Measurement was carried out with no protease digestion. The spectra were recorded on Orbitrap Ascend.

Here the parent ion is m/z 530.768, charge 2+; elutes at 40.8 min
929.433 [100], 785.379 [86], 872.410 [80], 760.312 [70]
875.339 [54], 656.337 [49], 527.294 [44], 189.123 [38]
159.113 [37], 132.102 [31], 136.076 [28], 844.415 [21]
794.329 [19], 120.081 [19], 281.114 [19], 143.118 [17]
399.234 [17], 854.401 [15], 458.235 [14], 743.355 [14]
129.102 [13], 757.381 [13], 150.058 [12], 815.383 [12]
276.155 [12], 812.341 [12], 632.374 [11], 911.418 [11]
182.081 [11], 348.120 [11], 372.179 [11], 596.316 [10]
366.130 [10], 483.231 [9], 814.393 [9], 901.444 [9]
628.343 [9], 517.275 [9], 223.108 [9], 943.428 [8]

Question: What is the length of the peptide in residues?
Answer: A total of 9 residues.

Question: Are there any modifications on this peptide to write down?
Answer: No.

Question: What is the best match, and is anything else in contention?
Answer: RELQEESGL - very high, 99%

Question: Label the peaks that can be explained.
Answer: y1+ = 132.10, y2+ = 189.12, y3+ = 276.16, b3+ = 399.23, b4+ = 527.29, a5+ = 628.34, b5+ = 656.34, a6+ = 757.38, b6+ = 785.38, a7+ = 844.42, b7-H2O+ = 854.40, b7+ = 872.41, a8+ = 901.44, b8-H2O+ = 911.42, b8+ = 929.43

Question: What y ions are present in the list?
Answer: y1, y2 and y3.

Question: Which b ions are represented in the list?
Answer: b3, b4, b5, b6, b7 and b8.